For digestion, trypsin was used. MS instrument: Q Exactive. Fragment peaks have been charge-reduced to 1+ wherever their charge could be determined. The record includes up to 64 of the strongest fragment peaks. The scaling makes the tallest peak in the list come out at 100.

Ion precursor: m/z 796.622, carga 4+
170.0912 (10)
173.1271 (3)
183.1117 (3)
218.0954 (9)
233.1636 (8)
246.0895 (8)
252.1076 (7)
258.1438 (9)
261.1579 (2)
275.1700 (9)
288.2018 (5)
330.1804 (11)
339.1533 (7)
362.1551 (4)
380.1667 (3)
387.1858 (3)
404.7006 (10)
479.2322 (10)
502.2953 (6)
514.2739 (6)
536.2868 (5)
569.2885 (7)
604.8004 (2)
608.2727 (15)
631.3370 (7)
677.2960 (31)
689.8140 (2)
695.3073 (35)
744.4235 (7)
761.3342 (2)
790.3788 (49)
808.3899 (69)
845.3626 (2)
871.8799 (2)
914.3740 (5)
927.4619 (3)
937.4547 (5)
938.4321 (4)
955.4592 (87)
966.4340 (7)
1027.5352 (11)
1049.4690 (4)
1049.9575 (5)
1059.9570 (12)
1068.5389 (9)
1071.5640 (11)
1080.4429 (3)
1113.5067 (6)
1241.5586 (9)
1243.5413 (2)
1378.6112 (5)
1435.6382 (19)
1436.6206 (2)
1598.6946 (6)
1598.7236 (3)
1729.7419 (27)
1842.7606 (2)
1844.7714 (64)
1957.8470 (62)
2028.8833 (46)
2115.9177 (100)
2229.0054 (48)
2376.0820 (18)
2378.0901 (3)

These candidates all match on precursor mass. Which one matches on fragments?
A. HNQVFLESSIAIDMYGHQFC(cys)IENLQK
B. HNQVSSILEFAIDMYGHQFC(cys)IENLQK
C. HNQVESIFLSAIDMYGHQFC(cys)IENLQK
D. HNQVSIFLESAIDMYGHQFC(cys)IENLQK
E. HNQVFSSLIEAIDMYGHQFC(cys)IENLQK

C; HNQVESIFLSAIDMYGHQFC(cys)IENLQK. How many b and y ions does each candidate match? 20 for A, 18 for B, 27 for C, 20 for D and 18 for E.

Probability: 90%
Annotated peaks:
m/z 275.1700: y2
m/z 502.2953: y4
m/z 631.3370: y5
m/z 744.4235: y6
m/z 966.4340: y7
m/z 1113.5067: y8
m/z 1241.5586: y9
m/z 1378.6112: y10
m/z 689.8140: y10^2
m/z 1435.6382: y11
m/z 1598.6946: y12
m/z 1729.7419: y13
m/z 1844.7714: y14
m/z 1957.8470: y15
m/z 2028.8833: y16
m/z 2115.9177: y17
m/z 2229.0054: y18
m/z 2376.0820: y19
m/z 252.1076: b2
m/z 380.1667: b3
m/z 479.2322: b4
m/z 608.2727: b5
m/z 695.3073: b6
m/z 808.3899: b7
m/z 404.7006: b7^2
m/z 955.4592: b8
m/z 1068.5389: b9
m/z 258.1438: y2-NH3
m/z 914.3740: y14-NH3^2
m/z 1049.4690: y17-H2O^2
m/z 1049.9575: y17-NH3^2
m/z 362.1551: b3-H2O
m/z 677.2960: b6-H2O
m/z 339.1533: b6-H2O^2
m/z 790.3788: b7-H2O
m/z 937.4547: b8-H2O
m/z 938.4321: b8-NH3
m/z 569.2885: b10-H2O^2
m/z 604.8004: b11-H2O^2
m/z 927.4619: a8
m/z 233.1636: internal IF-CO
m/z 261.1579: internal IF
m/z 387.1858: internal SAID